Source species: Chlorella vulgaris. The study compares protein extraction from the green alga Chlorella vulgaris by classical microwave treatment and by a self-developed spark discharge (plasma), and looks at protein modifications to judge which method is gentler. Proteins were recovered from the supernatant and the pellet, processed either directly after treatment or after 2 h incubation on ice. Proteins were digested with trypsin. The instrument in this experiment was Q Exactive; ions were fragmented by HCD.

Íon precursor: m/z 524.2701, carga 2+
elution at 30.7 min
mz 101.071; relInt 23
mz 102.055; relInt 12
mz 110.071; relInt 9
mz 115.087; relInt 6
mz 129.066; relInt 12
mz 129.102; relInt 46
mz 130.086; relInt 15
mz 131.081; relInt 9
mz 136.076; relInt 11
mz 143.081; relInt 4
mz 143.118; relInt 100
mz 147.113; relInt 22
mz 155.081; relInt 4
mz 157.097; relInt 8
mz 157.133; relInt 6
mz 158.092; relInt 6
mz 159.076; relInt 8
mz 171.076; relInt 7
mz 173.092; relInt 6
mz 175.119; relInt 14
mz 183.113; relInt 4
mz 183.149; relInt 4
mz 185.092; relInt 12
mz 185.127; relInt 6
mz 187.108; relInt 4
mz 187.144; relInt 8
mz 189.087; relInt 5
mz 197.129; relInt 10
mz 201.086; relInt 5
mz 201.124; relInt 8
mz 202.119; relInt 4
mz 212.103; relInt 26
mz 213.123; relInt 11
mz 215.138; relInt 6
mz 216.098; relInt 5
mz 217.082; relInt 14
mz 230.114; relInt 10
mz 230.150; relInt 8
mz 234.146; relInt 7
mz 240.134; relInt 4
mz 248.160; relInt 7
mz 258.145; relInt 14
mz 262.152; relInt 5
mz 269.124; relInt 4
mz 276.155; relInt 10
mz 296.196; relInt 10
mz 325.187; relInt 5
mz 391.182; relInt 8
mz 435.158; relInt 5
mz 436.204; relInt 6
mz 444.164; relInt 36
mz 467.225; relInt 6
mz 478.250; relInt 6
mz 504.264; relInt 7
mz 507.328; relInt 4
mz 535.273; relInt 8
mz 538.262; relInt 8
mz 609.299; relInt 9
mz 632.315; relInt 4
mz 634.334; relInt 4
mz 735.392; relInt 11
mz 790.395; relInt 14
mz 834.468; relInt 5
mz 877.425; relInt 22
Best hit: [Carbamidomethyl]-LSGTQLDEK (0.70); else something unlisted (0.30)
Neutral mass: 1046.526 Da
Peak annotations: 101.07 [immonium Q], 102.06 [immonium E], 129.10 [y1-H2O], 130.09 [y1-NH3], 143.12 [a1], 147.11 [y1], 230.15 [a2], 240.13 [b2-H2O], 258.15 [b2], 276.16 [y2], 391.18 [y3], 504.26 [y4], 790.40 [y7], 877.43 [y8]